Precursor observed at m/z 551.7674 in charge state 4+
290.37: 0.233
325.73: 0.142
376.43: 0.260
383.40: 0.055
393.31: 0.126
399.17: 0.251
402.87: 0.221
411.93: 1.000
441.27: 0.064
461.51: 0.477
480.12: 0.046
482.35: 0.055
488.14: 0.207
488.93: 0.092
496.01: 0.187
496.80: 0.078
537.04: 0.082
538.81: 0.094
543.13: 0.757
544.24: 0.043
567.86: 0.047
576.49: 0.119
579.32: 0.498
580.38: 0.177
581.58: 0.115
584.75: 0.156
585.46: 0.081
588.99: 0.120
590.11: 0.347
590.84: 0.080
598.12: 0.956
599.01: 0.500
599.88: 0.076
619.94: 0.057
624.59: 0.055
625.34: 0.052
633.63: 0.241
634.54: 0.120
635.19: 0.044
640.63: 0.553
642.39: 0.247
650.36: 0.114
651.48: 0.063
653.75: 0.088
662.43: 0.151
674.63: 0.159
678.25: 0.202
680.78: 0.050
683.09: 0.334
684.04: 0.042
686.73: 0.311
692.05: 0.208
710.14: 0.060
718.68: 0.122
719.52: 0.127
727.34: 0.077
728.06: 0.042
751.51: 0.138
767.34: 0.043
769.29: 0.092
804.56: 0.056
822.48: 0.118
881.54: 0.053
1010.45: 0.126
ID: GN[Deamidated]LSHQENEWSVATAPVHAR (0.60) / GNLSHQ[Deamidated]ENEWSVATAPVHAR (0.25) / GNLSHQEN[Deamidated]EWSVATAPVHAR (0.05)
Organism: Arabidopsis thaliana
Fragment matches for the leading candidate: [(290.37, "y5++"), (325.73, "y6++"), (376.43, "y7++"), (383.40, "y3"), (399.17, "y11+++"), (411.93, "y8++"), (441.27, "b8++"), (461.51, "y9++"), (480.12, "y13+++"), (482.35, "y4"), (579.32, "y5"), (580.38, "y5 M+1"), (598.12, "y11++"), (640.63, "y17+++"), (642.39, "b11++"), (650.36, "y6"), (651.48, "y6 M+1"), (662.43, "y12++"), (678.25, "y18+++"), (683.09, "b12-H2O++"), (692.05, "b12++"), (719.52, "y13++"), (727.34, "b13++"), (751.51, "y7"), (767.34, "b7"), (822.48, "y8"), (881.54, "b8"), (1010.45, "b9")]

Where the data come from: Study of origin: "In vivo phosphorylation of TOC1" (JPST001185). Organism of origin: Arabidopsis thaliana. Sample conditions: material: leaf; extract: anti-Myc immunoprecipitate, SDS-PAGE gel band. The protein sample was treated with trypsin for digestion. The instrument in this experiment was LTQ Orbitrap. Fragment tolerance: 0.5 m/z.